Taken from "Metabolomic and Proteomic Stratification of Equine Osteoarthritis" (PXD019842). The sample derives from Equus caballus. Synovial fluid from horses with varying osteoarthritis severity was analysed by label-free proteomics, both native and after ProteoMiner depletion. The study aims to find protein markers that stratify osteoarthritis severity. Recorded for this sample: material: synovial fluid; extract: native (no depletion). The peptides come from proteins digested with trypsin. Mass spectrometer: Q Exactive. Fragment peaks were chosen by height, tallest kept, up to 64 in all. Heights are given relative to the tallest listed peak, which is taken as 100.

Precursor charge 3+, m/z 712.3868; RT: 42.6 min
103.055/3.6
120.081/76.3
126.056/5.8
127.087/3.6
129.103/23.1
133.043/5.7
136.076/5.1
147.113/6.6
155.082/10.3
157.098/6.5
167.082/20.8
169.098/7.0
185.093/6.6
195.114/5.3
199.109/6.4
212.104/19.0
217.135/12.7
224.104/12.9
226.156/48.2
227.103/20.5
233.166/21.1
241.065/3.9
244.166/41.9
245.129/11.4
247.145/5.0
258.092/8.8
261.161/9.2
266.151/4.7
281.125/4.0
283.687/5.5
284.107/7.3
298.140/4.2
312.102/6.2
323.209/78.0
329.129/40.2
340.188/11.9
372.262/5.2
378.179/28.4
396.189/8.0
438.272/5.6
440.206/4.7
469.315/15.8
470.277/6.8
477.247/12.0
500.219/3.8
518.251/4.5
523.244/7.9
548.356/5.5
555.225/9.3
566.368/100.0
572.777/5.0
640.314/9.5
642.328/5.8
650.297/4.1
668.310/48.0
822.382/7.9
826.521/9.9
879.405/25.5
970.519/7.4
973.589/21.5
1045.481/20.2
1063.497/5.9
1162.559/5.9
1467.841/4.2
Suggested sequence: C[Carbamidomethyl]PAPELPGGPSVFIFPPKPK
Conf.: very high
PTMs: carbamidomethylation on C1
Theoretical neutral mass: 2134.1285 Da
Precursor error: +4.7 ppm
Cleavages seen: 14 of 19
Protein match: Immunoglobulin heavy constant mu (IGHM, H9GZQ9)
Neutral mass: 2134.139 Da
Annotated peaks:
- 566.368: y(5)
- 323.209: PPK internal
- 120.081: Imm-F
- 226.156: y(2)-H2O
- 668.310: b(6)
- 244.166: y(2)
- 329.129: b(3)
- 879.405: b(9)
- 129.103: y(1)-H2O
- 973.589: y(8)
- 233.166: FI-CO internal
- 167.082: PS-H2O internal
- 227.103: PE internal
- 1045.481: b(11)-H2O
- 212.104: PGG internal
- 469.315: y(4)
- 217.135: FP-CO internal
- 340.188: PEL internal
- 245.129: FP internal
- 155.082: PG internal
- 826.521: y(7)
- 640.314: a(6)
- 555.225: b(5)
- 261.161: FI internal
- 258.092: b(2)
- 396.189: PGGPS internal
- 822.382: b(8)
- 169.098: PA internal
- 470.277: FPPK internal
- 147.113: y(1)
- 185.093: PS internal
- 157.098: PS-CO internal
- 199.109: PE-CO internal
- 1162.559: b(12)
- 1063.497: b(11)
- 133.043: a(1)
- 283.687: y(5)++
- 195.114: PP internal
- 372.262: y(3)
- 247.145: VF internal
- 266.151: PAP internal
- 1467.841: y(14)
- 298.140: APE internal
- 650.297: b(6)-H2O
- 127.087: PG-CO internal